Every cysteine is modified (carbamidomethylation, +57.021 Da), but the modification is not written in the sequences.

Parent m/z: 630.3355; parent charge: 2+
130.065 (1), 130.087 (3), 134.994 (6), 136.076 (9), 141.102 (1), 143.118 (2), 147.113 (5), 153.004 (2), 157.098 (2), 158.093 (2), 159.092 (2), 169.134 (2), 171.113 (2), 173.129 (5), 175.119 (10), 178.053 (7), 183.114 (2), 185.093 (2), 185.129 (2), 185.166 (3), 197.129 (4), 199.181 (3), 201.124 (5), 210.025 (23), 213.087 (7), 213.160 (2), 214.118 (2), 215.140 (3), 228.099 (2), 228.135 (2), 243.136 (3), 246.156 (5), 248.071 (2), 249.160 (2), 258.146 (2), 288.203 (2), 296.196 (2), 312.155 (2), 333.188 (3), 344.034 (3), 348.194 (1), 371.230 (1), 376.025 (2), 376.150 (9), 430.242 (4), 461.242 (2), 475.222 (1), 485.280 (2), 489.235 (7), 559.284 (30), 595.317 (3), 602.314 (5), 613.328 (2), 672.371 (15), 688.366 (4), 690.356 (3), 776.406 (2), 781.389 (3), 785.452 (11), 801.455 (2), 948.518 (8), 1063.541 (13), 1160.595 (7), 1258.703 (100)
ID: VPDYLLPESAR (prob. 99%)
Modifications: none
Monoisotopic mass: 1258.6558 Da
Error: +0.6 ppm
Bond coverage: 9 of 10
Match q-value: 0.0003
Source protein: ATP-dependent RNA helicase DBP9 (DBP9, Q06218)
Protein positions: 544-554
Interpreted peaks:
130.065 1 unassigned
130.087 3 unassigned
134.994 6 unassigned
136.076 9 immonium Y
141.102 1 unassigned
143.118 2 unassigned
147.113 5 unassigned
153.004 2 unassigned
157.098 2 unassigned
158.093 2 y1-NH3
159.092 2 unassigned
169.134 2 a2
171.113 2 unassigned
173.129 5 unassigned
175.119 10 y1
178.053 7 unassigned
183.114 2 unassigned
185.093 2 unassigned
185.129 2 unassigned
185.166 3 unassigned
197.129 4 b2
199.181 3 unassigned
201.124 5 unassigned
210.025 23 unassigned
213.087 7 unassigned
213.160 2 unassigned
214.118 2 unassigned
215.140 3 unassigned
228.099 2 unassigned
228.135 2 unassigned
243.136 3 unassigned
246.156 5 y2
248.071 2 unassigned
249.160 2 unassigned
258.146 2 unassigned
288.203 2 unassigned
296.196 2 unassigned
312.155 2 b3
333.188 3 y3
344.034 3 unassigned
348.194 1 unassigned
371.230 1 unassigned
376.025 2 unassigned
376.150 9 internal-PDY
430.242 4 unassigned
461.242 2 unassigned
475.222 1 b4
485.280 2 unassigned
489.235 7 internal-PDYL
559.284 30 y5
595.317 3 unassigned
602.314 5 unassigned
613.328 2 unassigned
672.371 15 y6
688.366 4 unassigned
690.356 3 unassigned
776.406 2 unassigned
781.389 3 unassigned
785.452 11 y7
801.455 2 unassigned
948.518 8 y8
1063.541 13 y9
1160.595 7 y10
1258.703 100 unassigned

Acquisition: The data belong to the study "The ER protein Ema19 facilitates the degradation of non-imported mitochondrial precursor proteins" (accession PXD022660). Species listed for the study: Chlamydomonas reinhardtii and Saccharomyces cerevisiae. Recorded for this sample: material: cell lysate; medium: full medium with 2% glucose; extract: GFP-Trap co-immunoprecipitation, on-bead tryptic digest. Protein cleavage by trypsin. Acquisition was done on Q Exactive HF. Peaks come from MaxQuant's processed lists, in which most multiply charged fragments are given as 1+.